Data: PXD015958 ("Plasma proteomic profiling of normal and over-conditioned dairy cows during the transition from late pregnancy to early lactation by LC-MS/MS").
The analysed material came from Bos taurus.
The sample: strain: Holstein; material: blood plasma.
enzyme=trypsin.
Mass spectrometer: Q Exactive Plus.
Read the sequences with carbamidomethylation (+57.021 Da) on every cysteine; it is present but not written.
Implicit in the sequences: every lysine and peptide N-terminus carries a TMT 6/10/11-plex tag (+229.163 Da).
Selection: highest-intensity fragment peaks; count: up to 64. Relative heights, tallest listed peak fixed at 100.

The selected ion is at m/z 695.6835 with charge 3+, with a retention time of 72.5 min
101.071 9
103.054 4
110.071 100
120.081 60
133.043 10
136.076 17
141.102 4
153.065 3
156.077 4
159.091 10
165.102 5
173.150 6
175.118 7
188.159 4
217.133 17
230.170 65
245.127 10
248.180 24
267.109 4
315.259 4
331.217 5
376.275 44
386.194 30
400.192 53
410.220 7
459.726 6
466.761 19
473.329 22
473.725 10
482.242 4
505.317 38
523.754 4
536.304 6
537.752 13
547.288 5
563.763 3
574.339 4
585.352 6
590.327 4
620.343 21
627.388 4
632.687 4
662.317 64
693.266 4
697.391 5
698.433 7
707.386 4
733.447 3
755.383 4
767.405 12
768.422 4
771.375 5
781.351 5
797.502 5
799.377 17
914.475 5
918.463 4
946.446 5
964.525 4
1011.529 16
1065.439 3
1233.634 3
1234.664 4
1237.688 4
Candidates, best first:
- TSEDHFQPFFN[Deamidated]EK 99%
PTMs: deamidation on N11 | Calculated monoisotopic mass: 2084.0257 Da | Mass error: +1.4 ppm | Explained intensity: 66% | Backbone bonds with an ion: 11 of 12 | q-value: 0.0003 | Source protein: Prothrombin (F2, P00735)
Peak identities: 376.275 is y1, 505.317 is y2, 620.343 is y3, 767.405 is y4, 914.475 is y5, 1011.529 is y6, 331.217 is b1, 547.288 is b3, 662.317 is b4, 799.377 is b5, 400.192 is b5^2, 946.446 is b6, 473.725 is b6^2, 537.752 is b7^2, 771.375 is a5, 217.133 is int(PF-CO), 245.127 is int(PF), 101.071 is imm. Q, 110.071 is imm. H, 120.081 is imm. F, 230.170 is cleaved tag